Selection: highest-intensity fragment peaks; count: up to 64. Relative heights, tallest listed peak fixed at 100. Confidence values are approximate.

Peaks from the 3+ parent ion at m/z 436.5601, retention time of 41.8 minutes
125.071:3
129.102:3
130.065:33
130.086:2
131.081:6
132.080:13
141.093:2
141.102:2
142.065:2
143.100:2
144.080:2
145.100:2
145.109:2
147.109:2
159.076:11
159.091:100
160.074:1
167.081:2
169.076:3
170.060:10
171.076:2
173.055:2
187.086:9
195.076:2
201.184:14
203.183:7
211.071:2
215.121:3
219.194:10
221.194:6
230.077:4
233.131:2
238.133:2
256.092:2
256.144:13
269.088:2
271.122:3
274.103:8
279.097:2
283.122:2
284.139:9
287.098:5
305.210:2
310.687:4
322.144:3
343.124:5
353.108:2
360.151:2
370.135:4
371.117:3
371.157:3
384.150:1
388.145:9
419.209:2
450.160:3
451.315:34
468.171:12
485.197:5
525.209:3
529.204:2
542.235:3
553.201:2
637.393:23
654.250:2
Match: TGDNPWWK(+304.21)
Match confidence: near certain
Modified residues: an iTRAQ 8-plex tag on K8
Molecular formula: C54[13C]7H86N15[15N]O16
Cleavages seen: 6 of 7
Order taken from the database: T1-G2
Peaks accounted for:
125.071:3 [?]
129.102:3 [?]
130.065:33 [?]
130.086:2 [?]
131.081:6 [a2]
132.080:13 [?]
141.093:2 [?]
141.102:2 [?]
142.065:2 [?]
143.100:2 [?]
144.080:2 [?]
145.100:2 [?]
145.109:2 [?]
147.109:2 [?]
159.076:11 [b2]
159.091:100 [Imm-W]
160.074:1 [?]
167.081:2 [?]
169.076:3 [?]
170.060:10 [?]
171.076:2 [?]
173.055:2 [internal GD]
187.086:9 [?]
195.076:2 [?]
201.184:14 [?]
203.183:7 [?]
211.071:2 [?]
215.121:3 [?]
219.194:10 [?]
221.194:6 [?]
230.077:4 [internal DN]
233.131:2 [?]
238.133:2 [?]
256.092:2 [b3-H2O]
256.144:13 [internal PW-CO]
269.088:2 [?]
271.122:3 [?]
274.103:8 [b3]
279.097:2 [?]
283.122:2 [?]
284.139:9 [internal PW]
287.098:5 [internal GDN]
305.210:2 [tag ion]
310.687:4 [y2-NH3²⁺]
322.144:3 [?]
343.124:5 [?]
353.108:2 [?]
360.151:2 [a4]
370.135:4 [b4-H2O]
371.117:3 [b4-NH3]
371.157:3 [?]
384.150:1 [internal GDNP]
388.145:9 [b4]
419.209:2 [?]
450.160:3 [?]
451.315:34 [y1]
468.171:12 [b5-NH3]
485.197:5 [b5]
525.209:3 [?]
529.204:2 [?]
542.235:3 [?]
553.201:2 [?]
637.393:23 [y2]
654.250:2 [b6-NH3]

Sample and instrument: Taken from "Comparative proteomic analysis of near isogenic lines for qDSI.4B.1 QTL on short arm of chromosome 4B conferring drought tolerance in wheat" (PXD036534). The sample was sourced from Triticum aestivum. Sample conditions: strain: near-isogenic line pair qDSI.4B.1-8; material: flag leaf; time: 7 days after anthesis; fraction: 8. The proteins underwent trypsin digestion. Measurements were performed with Q Exactive HF as the instrument.